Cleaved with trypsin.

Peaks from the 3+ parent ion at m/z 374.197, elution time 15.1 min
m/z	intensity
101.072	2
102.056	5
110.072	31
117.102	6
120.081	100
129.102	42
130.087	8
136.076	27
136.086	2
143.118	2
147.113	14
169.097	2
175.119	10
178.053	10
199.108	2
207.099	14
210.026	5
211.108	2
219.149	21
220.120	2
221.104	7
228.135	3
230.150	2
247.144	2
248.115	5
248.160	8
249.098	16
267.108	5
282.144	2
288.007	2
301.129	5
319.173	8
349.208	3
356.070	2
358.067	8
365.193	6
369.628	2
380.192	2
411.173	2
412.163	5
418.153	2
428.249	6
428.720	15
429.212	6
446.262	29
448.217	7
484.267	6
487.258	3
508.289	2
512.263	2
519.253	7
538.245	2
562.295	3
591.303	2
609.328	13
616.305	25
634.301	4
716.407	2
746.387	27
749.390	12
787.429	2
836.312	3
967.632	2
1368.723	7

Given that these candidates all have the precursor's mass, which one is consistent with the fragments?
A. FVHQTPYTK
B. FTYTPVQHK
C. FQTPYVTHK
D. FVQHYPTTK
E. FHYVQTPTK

Select D (FVQHYPTTK). How many b and y ions match? 6 for A, 2 for B, 2 for C, 9 for D and 4 for E.

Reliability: 99%
Ion assignments: 147.113 is y1, 248.160 is y2, 349.208 is y3, 446.262 is y4, 609.328 is y5, 746.387 is y6, 487.258 is y8++, 247.144 is b2, 512.263 is b4, 129.102 is y1-H2O, 130.087 is y1-NH3, 230.150 is y2-H2O, 428.249 is y4-H2O, 428.720 is y7-H2O++, 429.212 is y7-NH3++, 219.149 is a2, 484.267 is a4, 199.108 is internal PT, 228.135 is internal VQ, 301.129 is internal HY, 365.193 is internal VQH, 101.072 is imm. Q, 110.072 is imm. H, 120.081 is imm. F, 136.076 is imm. Y